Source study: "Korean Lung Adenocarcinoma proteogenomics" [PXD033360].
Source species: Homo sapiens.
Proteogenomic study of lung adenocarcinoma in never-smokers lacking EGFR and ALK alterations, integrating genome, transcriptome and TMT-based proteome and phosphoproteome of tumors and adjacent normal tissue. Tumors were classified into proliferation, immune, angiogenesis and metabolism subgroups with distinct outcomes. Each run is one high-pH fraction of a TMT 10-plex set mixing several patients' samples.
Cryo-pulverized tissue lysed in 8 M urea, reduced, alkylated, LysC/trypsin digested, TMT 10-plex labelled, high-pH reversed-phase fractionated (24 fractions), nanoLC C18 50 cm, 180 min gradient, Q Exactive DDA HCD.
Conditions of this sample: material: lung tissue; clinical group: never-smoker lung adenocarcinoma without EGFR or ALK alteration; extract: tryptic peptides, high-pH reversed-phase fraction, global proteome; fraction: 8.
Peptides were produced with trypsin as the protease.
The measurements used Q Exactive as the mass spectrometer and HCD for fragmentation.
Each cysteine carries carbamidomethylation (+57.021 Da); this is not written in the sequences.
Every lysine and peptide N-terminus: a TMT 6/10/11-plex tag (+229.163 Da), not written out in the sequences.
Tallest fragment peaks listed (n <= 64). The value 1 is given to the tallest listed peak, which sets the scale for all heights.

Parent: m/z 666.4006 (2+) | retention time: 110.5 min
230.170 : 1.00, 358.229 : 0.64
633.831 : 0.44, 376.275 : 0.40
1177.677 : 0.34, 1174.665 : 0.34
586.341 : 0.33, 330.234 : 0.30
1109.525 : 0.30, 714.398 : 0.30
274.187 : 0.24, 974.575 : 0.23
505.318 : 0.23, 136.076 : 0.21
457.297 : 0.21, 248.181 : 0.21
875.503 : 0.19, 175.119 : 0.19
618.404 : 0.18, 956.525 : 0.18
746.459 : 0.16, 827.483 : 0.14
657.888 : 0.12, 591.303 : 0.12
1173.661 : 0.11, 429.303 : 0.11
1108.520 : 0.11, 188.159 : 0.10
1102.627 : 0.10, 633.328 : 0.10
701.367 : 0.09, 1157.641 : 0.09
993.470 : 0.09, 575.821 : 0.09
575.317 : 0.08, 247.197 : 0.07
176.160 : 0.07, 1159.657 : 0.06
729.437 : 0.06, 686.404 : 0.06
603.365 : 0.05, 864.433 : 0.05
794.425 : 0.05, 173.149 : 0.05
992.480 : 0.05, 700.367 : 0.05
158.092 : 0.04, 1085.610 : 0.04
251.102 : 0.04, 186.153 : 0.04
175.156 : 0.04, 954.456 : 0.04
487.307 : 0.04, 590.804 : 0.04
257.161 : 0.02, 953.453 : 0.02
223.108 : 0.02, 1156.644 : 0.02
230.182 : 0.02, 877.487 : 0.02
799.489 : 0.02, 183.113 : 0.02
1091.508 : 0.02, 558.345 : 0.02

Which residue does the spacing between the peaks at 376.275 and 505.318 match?
They sit 129.043 apart, and that matches glutamate (E) (residue mass 129.043).

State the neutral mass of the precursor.
A neutral mass of 1330.787 Da follows from (m/z − 1.00728) × 2.

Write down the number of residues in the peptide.
Residue count: 7.

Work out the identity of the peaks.
| m/z | ion |
|---|---|
| 230.170 | tag ion |
| 358.229 | b(1) |
| 376.275 | y(1) |
| 586.341 | b(3) |
| 330.234 | a(1) |
| 714.398 | b(4) |
| 974.575 | y(6) |
| 505.318 | y(2) |
| 457.297 | b(2) |
| 875.503 | y(5) |
| 618.404 | y(3) |
| 956.525 | b(6) |
| 746.459 | y(4) |
| 827.483 | b(5) |
| 657.888 | prec-17(2+) |
| 429.303 | a(2) |
| 729.437 | y(4)-17 |
| 686.404 | a(4) |
| 487.307 | y(2)-18 |
| 799.489 | a(5) |
| 558.345 | a(3) |

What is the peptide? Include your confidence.
QVEQLEK
Chance of being right: 0.99
Alternatives: none

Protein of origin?
Eukaryotic translation initiation factor 3 subunit A (EIF3A, Q14152), residues 673 to 679.

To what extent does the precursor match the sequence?
Calculated m/z 666.4004 implies an error of +0.3 ppm.

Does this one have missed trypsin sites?
There are none.